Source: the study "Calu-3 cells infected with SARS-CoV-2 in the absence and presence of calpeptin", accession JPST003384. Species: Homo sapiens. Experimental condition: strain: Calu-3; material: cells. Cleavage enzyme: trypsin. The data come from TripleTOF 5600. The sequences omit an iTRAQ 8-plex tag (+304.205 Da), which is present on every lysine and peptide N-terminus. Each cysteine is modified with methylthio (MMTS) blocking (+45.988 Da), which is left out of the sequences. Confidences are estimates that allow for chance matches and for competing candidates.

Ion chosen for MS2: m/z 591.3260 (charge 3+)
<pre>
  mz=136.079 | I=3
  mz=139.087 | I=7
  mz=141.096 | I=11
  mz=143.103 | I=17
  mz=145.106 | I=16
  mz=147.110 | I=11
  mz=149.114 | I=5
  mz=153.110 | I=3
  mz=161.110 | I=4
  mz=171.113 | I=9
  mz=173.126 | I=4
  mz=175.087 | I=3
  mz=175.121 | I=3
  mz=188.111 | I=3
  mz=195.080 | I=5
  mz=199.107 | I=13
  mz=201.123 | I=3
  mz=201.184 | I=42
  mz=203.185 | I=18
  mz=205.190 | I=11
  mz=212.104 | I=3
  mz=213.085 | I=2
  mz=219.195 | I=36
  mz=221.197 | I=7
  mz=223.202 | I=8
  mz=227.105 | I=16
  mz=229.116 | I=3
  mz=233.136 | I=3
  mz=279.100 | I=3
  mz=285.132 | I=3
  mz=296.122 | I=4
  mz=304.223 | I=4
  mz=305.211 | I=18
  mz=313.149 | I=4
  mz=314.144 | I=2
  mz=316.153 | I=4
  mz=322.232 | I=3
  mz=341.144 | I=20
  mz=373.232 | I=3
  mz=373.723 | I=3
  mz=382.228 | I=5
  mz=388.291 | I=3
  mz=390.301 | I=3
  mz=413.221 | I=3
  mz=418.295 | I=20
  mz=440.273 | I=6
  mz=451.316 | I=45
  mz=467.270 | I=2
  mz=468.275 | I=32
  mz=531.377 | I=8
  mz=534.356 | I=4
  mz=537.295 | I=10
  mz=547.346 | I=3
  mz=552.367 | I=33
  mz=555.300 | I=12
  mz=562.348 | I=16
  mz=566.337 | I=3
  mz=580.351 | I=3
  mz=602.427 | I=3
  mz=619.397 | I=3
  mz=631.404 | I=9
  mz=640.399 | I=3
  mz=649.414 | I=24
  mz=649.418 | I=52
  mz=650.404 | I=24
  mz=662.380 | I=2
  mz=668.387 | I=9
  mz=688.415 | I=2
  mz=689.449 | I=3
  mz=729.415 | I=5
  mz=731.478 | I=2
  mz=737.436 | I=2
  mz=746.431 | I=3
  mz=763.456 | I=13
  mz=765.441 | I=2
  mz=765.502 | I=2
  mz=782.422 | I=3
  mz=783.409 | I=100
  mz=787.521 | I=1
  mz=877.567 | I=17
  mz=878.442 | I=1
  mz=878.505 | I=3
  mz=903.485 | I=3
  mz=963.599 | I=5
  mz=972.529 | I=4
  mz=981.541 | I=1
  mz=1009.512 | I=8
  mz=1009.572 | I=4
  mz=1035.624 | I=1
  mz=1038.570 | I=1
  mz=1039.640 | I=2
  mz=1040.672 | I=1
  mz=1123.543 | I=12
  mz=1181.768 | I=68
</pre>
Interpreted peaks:
y1	451.316
y2	552.367
y3	649.418
y4	763.456
y4^2	382.228
b1	468.275
b2	555.300
b3	668.387
b4	783.409
b6	1009.512
b7	1123.543
y2-H2O	534.356
y3-H2O	631.404
y4-NH3	746.431
y4-H2O^2	373.232
y4-NH3^2	373.723
y6-NH3	972.529
b2-H2O	537.295
a1	440.273
a3	640.399
internal NPT	313.149
internal PEN	341.144
tag ion	305.211
Possible identities:
* YSLDPENPTK (prob. 0.99)
Modified residues: only the fixed ones; Formula: C65[13C]14H126N18[15N]2O25; Monoisotopic mass: 1770.9613 Da; Mass error: -2.9 ppm; Matched intensity: 43%; Backbone bonds with an ion: 8 of 9; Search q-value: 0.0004; Species: Homo sapiens; Residues whose order the peaks leave open: P5-E6